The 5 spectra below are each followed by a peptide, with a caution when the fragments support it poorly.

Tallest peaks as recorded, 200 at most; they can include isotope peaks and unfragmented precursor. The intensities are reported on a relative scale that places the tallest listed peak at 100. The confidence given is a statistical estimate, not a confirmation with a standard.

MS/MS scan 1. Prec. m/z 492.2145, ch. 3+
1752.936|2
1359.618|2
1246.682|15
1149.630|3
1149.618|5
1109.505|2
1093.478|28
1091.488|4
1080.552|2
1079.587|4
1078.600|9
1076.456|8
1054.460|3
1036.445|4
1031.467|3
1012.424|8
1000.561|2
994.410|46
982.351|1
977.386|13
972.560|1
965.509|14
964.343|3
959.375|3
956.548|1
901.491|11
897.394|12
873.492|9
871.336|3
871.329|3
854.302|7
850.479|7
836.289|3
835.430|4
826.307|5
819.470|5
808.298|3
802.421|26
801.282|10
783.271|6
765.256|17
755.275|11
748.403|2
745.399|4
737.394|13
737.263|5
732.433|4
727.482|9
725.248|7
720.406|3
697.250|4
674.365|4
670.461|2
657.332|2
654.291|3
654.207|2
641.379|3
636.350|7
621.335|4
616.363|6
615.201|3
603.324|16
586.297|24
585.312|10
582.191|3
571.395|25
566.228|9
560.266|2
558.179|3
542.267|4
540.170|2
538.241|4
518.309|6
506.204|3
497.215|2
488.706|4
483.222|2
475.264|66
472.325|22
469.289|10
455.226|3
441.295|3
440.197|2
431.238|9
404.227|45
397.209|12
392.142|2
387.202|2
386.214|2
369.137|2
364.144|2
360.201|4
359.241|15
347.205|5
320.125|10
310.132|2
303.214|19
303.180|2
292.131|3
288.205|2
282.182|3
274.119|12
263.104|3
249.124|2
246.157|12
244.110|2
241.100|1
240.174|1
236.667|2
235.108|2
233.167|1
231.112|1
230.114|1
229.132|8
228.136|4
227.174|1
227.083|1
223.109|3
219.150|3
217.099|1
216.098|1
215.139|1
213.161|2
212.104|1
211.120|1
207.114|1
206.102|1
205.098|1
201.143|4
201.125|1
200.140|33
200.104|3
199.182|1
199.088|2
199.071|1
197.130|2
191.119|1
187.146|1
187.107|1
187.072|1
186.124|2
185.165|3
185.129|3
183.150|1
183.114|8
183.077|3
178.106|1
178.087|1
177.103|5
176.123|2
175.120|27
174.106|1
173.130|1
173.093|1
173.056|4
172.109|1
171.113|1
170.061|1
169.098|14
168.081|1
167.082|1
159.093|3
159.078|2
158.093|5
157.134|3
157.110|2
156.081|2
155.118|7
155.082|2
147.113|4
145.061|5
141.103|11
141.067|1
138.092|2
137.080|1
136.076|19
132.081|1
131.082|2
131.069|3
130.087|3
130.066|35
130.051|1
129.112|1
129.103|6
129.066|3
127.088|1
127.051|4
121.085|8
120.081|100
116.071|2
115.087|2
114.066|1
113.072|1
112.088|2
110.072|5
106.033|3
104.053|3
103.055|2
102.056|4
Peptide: DGFVDGWAQAGTAR and an aluminium ion in place of three protons (+23.958 Da), position not fixed by the fragments
Conf.: probable
Species: Enterobacter cloacae
Fragment annotation:
175.120,y1
246.157,y2
347.205,y3
174.106,y3++
404.227,y4
475.264,y5
603.324,y6
674.365,y7
1359.618,y13
173.056,b2
320.125,b3
558.179,b5
615.201,b6
801.282,b7
157.110,y1-H2O
158.093,y1-NH3
229.132,y2-NH3
386.214,y4-H2O
387.202,y4-NH3
585.312,y6-H2O
586.297,y6-NH3
657.332,y7-NH3
540.170,b5-H2O
783.271,b7-H2O
854.302,b8-H2O
145.061,a2
292.131,a3
212.104,internal AGT-H2O
230.114,internal AGT
112.088,Imm-R-NH3
120.081,Imm-F
159.093,Imm-W
121.085,Imm-F 13C
176.123,y1 13C

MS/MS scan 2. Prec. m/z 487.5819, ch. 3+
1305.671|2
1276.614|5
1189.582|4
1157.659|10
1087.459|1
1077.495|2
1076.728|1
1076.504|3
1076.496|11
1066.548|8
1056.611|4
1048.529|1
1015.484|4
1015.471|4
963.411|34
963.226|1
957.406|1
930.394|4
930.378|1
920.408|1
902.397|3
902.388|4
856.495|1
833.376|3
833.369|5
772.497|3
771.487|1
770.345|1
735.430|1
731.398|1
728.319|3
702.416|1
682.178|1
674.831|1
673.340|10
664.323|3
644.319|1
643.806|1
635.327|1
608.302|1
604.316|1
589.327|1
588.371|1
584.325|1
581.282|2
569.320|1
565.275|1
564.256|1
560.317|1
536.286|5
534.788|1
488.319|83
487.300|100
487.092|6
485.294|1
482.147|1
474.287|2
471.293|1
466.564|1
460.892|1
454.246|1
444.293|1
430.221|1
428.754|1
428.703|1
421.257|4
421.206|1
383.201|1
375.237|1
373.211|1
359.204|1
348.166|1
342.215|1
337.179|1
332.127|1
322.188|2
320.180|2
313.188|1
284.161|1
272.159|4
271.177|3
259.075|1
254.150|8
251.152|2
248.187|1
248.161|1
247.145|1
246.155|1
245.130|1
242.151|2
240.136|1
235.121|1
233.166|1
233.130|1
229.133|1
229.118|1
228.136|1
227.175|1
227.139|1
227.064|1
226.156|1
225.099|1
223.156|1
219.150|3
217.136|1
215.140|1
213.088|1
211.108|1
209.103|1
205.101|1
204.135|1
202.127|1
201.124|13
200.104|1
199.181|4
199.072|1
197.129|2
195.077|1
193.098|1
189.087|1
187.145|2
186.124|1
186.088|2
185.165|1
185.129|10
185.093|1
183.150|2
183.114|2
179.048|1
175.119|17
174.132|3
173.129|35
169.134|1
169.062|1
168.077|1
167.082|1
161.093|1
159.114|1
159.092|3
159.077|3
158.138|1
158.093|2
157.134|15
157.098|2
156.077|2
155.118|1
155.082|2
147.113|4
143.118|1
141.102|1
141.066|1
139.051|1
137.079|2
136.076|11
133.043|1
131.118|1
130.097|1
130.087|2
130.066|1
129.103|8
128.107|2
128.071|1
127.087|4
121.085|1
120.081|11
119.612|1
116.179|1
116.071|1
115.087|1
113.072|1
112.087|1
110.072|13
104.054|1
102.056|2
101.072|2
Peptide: no reliable match

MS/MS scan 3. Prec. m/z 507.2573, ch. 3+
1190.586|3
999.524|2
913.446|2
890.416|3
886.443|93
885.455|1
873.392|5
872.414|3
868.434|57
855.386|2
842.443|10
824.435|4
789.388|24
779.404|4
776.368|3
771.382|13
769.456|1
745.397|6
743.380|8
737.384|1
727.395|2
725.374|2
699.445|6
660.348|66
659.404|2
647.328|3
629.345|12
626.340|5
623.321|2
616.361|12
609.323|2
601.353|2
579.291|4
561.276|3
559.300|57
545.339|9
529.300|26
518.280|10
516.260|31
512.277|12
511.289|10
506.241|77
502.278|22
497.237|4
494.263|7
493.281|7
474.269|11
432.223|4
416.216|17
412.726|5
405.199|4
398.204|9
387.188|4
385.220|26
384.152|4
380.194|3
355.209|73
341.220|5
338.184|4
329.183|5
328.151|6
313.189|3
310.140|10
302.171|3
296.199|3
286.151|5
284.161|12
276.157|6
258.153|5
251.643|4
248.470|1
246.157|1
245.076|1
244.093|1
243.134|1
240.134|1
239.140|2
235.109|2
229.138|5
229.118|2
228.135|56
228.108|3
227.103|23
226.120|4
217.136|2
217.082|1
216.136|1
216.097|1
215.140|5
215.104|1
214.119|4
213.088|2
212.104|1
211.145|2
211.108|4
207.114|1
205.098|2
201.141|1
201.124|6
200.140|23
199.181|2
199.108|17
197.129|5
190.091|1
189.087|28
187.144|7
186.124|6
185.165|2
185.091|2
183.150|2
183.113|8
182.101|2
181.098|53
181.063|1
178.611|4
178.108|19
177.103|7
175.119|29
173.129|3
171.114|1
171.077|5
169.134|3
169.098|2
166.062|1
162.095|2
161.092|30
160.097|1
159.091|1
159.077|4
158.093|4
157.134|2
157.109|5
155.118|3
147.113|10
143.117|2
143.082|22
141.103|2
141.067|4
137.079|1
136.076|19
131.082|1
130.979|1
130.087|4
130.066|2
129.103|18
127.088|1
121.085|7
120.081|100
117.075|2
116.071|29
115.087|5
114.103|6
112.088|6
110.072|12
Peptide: RLDMLNEELEEK selected as M+1
Conf.: probable
Species: Enterobacter cloacae
Fragment annotation:
147.113,y1
276.157,y2
405.199,y3
518.280,y4
647.328,y5
776.368,y6
890.416,y7
385.220,b3
516.260,b4
629.345,b5
743.380,b6
129.103,y1-H2O
130.087,y1-NH3
130.066,y2-NH3++
387.188,y3-H2O
873.392,y7-NH3
127.088,b2-NH3++
725.374,b6-H2O
601.353,a5
112.088,Imm-R-NH3

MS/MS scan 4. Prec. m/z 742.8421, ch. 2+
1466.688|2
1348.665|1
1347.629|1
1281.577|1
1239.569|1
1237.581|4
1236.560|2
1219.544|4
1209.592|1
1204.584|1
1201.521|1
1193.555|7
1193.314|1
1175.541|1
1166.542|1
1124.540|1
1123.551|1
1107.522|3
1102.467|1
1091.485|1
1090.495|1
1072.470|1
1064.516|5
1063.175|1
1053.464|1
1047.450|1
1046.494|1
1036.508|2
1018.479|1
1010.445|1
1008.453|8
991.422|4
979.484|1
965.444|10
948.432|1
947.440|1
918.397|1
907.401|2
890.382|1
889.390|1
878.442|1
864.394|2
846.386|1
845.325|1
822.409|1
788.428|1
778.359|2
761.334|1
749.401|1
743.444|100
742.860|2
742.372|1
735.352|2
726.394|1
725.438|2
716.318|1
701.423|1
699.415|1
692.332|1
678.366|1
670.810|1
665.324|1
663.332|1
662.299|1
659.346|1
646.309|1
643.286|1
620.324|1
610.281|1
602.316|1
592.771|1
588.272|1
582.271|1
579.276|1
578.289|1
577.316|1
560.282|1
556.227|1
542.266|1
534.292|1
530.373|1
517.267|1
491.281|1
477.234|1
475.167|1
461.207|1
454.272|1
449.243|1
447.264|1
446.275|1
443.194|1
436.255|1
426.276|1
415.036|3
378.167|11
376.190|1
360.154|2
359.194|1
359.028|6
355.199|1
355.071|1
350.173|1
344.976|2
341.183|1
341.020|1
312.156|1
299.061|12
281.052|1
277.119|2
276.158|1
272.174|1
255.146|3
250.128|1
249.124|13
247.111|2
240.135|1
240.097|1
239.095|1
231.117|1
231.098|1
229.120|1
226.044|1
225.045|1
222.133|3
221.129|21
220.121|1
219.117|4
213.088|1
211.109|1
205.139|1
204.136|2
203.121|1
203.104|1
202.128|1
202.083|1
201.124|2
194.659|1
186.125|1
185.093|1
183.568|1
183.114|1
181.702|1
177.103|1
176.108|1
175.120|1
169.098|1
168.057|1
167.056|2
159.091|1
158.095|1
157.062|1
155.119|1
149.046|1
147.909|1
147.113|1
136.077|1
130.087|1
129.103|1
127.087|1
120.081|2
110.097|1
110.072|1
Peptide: TFEVTEDESK[Carbamyl]EK
Conf.: probable
Fragment annotation:
147.113,y1
276.158,y2
447.264,y3
534.292,y4
663.332,y5
778.359,y6
907.401,y7
1008.453,y8
1107.522,y9
1236.560,y10
249.124,b2
378.167,b3
477.234,b4
578.289,b5
129.103,y1-H2O
130.087,y1-NH3
517.267,y4-NH3
646.309,y5-NH3
761.334,y6-NH3
889.390,y7-H2O
890.382,y7-NH3
991.422,y8-NH3
1090.495,y9-NH3
1219.544,y10-NH3
231.117,b2-H2O
360.154,b3-H2O
221.129,a2
350.173,a3
449.243,a4
183.114,internal VT-H2O
201.124,internal VT
203.104,internal TE-CO
211.109,internal EV-H2O
213.088,internal TE-H2O
229.120,internal EV
231.098,internal TE
277.119,internal FE
376.190,internal FEV
475.167,internal TEDE
120.081,Imm-F
202.128,internal VT 13C
222.133,a2 13C
250.128,b2 13C

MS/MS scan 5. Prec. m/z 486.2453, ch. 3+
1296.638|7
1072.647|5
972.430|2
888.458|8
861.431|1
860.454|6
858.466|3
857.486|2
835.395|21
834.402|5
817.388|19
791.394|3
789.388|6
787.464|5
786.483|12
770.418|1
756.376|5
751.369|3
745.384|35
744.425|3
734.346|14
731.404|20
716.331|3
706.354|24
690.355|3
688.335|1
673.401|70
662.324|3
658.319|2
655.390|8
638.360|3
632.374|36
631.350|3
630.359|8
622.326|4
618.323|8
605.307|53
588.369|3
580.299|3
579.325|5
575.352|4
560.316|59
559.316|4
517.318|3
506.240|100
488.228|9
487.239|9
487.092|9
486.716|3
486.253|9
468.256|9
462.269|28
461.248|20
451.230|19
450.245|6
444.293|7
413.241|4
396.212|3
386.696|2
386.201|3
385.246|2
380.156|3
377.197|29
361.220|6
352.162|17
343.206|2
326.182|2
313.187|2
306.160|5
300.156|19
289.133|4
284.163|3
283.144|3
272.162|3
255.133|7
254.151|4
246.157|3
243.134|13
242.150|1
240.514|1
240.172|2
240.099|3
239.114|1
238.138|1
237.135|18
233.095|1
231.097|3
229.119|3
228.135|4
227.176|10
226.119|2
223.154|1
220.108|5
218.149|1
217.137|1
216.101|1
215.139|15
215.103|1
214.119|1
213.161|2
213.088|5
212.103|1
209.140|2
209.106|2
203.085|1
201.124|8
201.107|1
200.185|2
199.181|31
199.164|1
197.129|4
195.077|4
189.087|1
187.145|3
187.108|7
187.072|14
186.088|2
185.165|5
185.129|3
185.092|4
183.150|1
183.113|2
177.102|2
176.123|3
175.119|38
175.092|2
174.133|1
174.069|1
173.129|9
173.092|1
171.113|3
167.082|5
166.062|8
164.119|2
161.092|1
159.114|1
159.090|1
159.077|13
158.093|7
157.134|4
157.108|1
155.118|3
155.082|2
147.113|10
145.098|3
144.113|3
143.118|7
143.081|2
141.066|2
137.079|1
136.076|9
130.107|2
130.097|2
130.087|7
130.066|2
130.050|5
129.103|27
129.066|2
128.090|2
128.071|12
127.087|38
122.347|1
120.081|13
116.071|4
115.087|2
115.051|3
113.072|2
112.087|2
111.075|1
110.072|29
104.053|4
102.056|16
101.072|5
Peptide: not identified

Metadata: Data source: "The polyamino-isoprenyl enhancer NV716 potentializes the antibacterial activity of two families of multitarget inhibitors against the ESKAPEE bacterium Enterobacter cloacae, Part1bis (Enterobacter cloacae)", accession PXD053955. Organism(s): Enterobacter cloacae. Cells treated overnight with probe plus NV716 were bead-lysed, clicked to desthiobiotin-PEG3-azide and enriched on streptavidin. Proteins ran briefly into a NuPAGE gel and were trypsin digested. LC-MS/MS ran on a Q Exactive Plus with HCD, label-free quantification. Enzyme: trypsin. Measurements were performed with Q Exactive Plus as the instrument. Where isotope peaks gave a fragment's charge, it was converted to its singly charged m/z.